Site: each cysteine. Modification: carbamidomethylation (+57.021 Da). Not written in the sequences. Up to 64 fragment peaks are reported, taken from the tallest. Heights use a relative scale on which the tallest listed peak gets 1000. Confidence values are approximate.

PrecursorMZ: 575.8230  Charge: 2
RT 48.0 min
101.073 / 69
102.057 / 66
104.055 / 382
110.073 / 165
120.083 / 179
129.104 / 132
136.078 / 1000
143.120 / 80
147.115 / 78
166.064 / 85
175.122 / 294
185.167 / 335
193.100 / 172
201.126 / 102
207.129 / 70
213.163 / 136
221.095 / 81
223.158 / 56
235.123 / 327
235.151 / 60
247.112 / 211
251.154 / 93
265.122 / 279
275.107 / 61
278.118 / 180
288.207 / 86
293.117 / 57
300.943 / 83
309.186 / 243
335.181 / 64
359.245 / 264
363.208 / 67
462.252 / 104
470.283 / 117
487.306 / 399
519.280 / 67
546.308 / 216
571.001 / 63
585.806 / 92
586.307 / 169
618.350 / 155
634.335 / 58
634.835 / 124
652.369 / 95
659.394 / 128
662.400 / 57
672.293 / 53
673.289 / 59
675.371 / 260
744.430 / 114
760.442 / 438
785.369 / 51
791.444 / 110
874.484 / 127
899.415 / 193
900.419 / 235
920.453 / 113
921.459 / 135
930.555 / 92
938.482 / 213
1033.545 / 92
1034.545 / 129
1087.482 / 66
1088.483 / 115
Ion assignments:
| m/z | ion |
|---|---|
| 102.057 | imm(E) |
| 104.055 | imm(M) |
| 129.104 | y1-H2O |
| 147.115 | y1 |
| 185.167 | a2 |
| 213.163 | b2 |
| 335.181 | y3 |
| 519.280 | y9²⁺ |
| 662.400 | y6 |
| 791.444 | y7 |
| 874.484 | y8-CH4SO |
| 921.459 | y8-NH3 |
| 938.482 | y8 |
Top candidate: IVM[Oxidation]ETLLGMK (95%)
Molecular formula: C50H91N11O15S2; Theoretical neutral mass: 1149.6138 Da; Precursor error: +15.4 ppm; Share of listed intensity explained: 19%; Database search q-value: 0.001; Protein match: Delta-aminolevulinic acid dehydratase (hemB, A0A291KIZ4); Protein positions: 299-308; Taxon: Brochothrix thermosphacta; Precursor neutral mass: 1149.631 Da; Stretches of unproven order: T5-L7, G8-M9
Probable co-eluting peptide: EYYPHLNMGMQAIR/3 at m/z 574.95, with y1 175.122, y2 288.207, b2 293.117, y3 359.245, y4 487.306, y5 618.350, y6 675.371, y8 920.453, y9 1033.545

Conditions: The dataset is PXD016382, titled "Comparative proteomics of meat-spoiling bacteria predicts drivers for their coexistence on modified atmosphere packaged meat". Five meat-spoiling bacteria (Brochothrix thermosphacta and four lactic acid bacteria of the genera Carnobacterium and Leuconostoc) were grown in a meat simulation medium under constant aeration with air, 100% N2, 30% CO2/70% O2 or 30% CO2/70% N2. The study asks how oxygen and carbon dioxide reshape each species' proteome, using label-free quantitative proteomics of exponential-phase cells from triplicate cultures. Sample details: material: bacterial cells; medium: meat simulation medium; time: exponential growth phase. Digestion was done with trypsin. The fragmentation method was HCD, and the measurements were made on Q Exactive HF-X.